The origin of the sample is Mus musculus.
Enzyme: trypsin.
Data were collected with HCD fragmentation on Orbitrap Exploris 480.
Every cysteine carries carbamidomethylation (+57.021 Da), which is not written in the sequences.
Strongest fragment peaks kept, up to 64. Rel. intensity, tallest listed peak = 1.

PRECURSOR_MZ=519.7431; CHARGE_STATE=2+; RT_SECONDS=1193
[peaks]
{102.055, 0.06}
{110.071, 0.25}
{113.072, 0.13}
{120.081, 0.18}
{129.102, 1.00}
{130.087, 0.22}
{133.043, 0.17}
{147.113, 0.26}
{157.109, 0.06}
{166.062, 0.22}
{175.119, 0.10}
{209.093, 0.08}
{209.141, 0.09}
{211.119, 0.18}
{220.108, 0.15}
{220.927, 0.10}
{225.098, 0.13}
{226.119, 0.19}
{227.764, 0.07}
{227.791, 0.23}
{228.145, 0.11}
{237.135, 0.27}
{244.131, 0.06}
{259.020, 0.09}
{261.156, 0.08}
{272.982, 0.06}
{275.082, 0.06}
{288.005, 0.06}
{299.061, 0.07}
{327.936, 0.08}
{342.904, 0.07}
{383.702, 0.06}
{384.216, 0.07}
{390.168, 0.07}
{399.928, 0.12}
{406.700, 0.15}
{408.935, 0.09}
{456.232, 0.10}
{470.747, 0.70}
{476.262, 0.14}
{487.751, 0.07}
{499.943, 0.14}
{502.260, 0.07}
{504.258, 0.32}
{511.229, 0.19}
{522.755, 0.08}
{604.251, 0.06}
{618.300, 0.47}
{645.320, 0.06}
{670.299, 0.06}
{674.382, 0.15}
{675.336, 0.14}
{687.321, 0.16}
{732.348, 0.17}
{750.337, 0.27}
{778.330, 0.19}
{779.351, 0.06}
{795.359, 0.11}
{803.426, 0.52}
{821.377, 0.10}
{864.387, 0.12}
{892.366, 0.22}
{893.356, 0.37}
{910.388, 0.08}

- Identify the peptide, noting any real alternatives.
  ARFENCNK [0.98]

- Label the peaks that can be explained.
  147.11,y1
261.16,y2
228.15,b2
504.26,b4
618.30,b5
778.33,b6
892.37,b7
129.10,y1-H2O
130.09,y1-NH3
244.13,y2-NH3
211.12,b2-NH3
476.26,a4
750.34,a6
511.23,p-NH3++
102.06,imm E
120.08,imm F
133.04,imm C(cam)

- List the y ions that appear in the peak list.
  y1 and y2.

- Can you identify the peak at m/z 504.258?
  m/z 504.258, ion b4, the first 4 residues (ARFE), charge 1+.

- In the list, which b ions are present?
  b2, b4, b5, b6 and b7.

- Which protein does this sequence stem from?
  Beta-taxilin (Txlnb, Q8VBT1), residues 410 to 417.